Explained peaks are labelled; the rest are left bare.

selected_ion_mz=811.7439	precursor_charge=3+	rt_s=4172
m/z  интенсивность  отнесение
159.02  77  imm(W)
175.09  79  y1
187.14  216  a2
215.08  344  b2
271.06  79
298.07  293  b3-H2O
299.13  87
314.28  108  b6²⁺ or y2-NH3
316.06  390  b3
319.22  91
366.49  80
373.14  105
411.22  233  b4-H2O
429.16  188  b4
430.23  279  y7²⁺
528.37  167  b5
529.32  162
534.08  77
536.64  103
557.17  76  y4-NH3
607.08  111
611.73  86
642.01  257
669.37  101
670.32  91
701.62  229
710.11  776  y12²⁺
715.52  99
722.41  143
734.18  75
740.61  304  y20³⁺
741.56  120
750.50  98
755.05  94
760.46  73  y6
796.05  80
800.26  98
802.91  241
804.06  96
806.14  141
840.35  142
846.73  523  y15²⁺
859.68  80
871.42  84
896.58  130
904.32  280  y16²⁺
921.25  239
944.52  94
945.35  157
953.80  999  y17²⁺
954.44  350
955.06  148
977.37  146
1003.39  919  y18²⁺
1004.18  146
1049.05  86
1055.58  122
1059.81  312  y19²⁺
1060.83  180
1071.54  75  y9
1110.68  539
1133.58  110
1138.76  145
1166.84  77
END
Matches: {"DVTLVVDGTDHPIPDVGEGWRR": 0.99}
Modifications: none
Calculated mass: 2432.2084 Da
Mass error: +0.6 ppm
Share of listed intensity explained: 53%
Protein match: Malto-oligosyltrehalose trehalohydrolase (TK0001_3087, A0A2N9AQW4)
Species: Methylorubrum extorquens
Observed mass: 2432.210 Da
Stretches of unproven order: D1-V2, G8-D10, H11-I13, P14-D15, G17-R21

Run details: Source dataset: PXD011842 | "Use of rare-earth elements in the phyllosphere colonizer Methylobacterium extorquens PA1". The material is from Methylorubrum extorquens PA1. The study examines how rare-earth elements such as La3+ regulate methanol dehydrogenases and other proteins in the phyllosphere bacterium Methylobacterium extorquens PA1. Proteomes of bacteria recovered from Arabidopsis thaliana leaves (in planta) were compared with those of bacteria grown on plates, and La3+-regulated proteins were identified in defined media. Cleavage enzyme: trypsin. These are HCD spectra acquired on Orbitrap Fusion. The fragment scans are low resolution (about ±0.5 m/z).